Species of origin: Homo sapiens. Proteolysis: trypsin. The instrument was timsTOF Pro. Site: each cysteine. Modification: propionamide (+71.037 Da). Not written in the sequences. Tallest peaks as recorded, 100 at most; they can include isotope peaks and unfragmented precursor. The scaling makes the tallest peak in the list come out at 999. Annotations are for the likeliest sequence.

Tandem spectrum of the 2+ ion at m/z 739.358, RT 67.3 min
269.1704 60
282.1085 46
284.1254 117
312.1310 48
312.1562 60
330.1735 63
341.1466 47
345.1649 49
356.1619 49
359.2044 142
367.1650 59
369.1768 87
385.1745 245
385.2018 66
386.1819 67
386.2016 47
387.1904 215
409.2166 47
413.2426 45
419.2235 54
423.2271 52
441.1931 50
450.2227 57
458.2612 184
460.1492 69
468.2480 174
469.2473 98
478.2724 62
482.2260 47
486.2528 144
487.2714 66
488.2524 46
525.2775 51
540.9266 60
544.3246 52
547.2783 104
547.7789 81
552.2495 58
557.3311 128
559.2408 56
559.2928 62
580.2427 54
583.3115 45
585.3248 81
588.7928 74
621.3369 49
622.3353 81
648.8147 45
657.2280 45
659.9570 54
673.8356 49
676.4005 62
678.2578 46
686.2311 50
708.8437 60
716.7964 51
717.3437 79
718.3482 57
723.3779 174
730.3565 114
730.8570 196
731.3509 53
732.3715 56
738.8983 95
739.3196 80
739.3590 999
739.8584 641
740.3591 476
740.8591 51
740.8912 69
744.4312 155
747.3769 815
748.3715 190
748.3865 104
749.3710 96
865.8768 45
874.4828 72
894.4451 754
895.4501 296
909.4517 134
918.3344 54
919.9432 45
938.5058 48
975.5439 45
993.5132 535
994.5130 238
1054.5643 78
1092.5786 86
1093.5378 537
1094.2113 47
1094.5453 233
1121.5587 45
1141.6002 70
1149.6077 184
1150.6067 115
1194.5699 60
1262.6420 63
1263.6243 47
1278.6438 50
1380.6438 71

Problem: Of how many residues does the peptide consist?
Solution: Residues: 14.

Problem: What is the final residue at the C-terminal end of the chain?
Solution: R (arginine).

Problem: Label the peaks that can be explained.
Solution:
- y4, 478.2724
- y6, 622.3353
- y7, 723.3779
- y8, 909.4517
- y10, 1093.5378
- y10²⁺, 547.2783
- y11, 1194.5699
- y13, 1380.6438
- b3, 284.1254
- b4, 385.1745
- b5, 482.2260
- y11-H2O²⁺, 588.7928
- b4-H2O, 367.1650
- precursor-H2O²⁺, 730.3565
- precursor-NH3²⁺, 730.8570
- precursor²⁺, 739.3590
- b4 isotope, 386.1819
- y10²⁺ isotope, 547.7789
- precursor²⁺ isotope, 739.8584
- precursor²⁺ 2nd isotope, 740.3591
- precursor²⁺ 3rd isotope, 740.8591
- y10 isotope, 1094.5453

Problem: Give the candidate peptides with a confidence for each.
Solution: PGETPSWTGSGFVR (secure, 99%)